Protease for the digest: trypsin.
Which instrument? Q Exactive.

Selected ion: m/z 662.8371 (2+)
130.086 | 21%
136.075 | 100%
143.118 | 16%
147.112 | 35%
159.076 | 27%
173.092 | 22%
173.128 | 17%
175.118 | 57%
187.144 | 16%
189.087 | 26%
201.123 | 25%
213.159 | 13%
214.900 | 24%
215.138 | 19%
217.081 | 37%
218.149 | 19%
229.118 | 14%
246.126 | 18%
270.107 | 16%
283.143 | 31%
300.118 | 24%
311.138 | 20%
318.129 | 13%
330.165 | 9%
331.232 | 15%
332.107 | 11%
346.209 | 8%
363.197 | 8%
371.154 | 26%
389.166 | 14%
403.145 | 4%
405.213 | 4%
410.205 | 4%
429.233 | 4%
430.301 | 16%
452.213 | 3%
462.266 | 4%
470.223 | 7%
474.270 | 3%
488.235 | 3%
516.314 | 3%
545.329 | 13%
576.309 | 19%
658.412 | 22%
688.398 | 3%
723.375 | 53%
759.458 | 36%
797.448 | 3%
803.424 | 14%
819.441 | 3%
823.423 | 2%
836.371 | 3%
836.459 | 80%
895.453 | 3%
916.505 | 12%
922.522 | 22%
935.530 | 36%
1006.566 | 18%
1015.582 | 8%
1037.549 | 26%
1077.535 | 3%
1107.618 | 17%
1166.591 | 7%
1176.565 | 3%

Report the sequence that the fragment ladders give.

A neutral mass of 1323.660 Da follows from the precursor at m/z 662.8371 with charge 2+.

Reading the y ions from the C-terminus, with water plus a proton (19.018) as the start:
y1 147.112: +128.094 = K
y2 218.149: +71.037 = A
y3 331.232: +113.083 = L/I
y4 430.301: +99.069 = V
y5 545.329: +115.028 = D
y6 658.412: +113.083 = L/I
y7 759.458: +101.046 = T
y8 922.522: +163.064 = Y
y9 1037.549: +115.027 = perhaps D
y10 1166.591: +129.042 = E
End of the y ladder to MH+: 158.08 = a gap that may be A + S, or G + T (this step gives no order)

Start at 1.007 (a proton) and follow the b series from the N-terminus:
b2 159.076: +158.069 = a gap that may be A + S, or G + T (this step gives no order)
b4 403.145: +244.069 = a gap that may be D + E, or M(+15.99) + P (this step gives no order)

These singly charged ions give only part of the sequence: [158.069]E[115.027]YTLDVLAK. I and L are not distinguished.

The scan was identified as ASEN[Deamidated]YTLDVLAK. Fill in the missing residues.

Gap 158.069 -> AS (158.069)
Gap 115.027 -> N[Deamidated] (115.027)
Calculated mass 1323.656 Da; observed 1323.660 Da.

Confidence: very strong
Annotation: 147.112 (y1) | 218.149 (y2) | 331.232 (y3) | 430.301 (y4) | 545.329 (y5) | 658.412 (y6) | 759.458 (y7) | 922.522 (y8) | 1037.549 (y9) | 1166.591 (y10) | 159.076 (b2) | 403.145 (b4) | 130.086 (y1-NH3) | 201.123 (y2-NH3) | 270.107 (b3-H2O) | 330.165 (int(TLD)) | 332.107 (int(SEN[Deamidated])) | 429.233 (int(TLDV)) | 136.075 (imm Y)